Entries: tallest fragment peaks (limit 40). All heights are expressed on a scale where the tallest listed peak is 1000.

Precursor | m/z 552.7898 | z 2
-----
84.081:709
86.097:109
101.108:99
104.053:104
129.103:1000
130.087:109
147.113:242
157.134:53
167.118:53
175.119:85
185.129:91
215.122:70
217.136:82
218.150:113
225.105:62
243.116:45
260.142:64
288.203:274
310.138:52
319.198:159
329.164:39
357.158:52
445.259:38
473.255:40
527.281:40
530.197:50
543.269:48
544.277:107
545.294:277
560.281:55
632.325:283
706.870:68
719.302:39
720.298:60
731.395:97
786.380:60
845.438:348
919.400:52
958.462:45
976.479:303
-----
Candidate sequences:
- KMNVSPETAK - secure
Modified residues: none
Elemental formula: C46H81N13O16S
Monoisotopic mass: 1103.5645 Da
Precursor error: +0.5 ppm
Matched intensity: 77%
Cleavages seen: 8 of 9
Source protein: Two component response regulator (FRAAL4532, Q0RH59)
Species: Frankia alni
Measured neutral mass: 1103.565 Da
Stretches of unproven order: P6-E7
Peak identities: 129.103 -> y1-H2O | 84.081 -> immonium K-NH3 | 845.438 -> y8 | 976.479 -> y9 | 632.325 -> y6 | 545.294 -> y5 | 147.113 -> y1 | 319.198 -> y3 | 218.150 -> y2 | 130.087 -> y1-NH3 | 544.277 -> p-NH3++ | 104.053 -> immonium M | 101.108 -> a1 | 731.395 -> y7 | 260.142 -> b2 | 786.380 -> b7 | 560.281 -> b5 | 357.158 -> b3-NH3 | 958.462 -> b9 | 243.116 -> b2-NH3 | 473.255 -> b4 | 527.281 -> y5-H2O | 445.259 -> a4

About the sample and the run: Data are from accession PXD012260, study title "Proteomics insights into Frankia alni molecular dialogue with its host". Species sampled: Frankia alni ACN14a. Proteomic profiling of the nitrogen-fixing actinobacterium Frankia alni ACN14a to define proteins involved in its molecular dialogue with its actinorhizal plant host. Conditions of this sample: strain: ACN14a. Protease: trypsin. Which instrument? Q Exactive.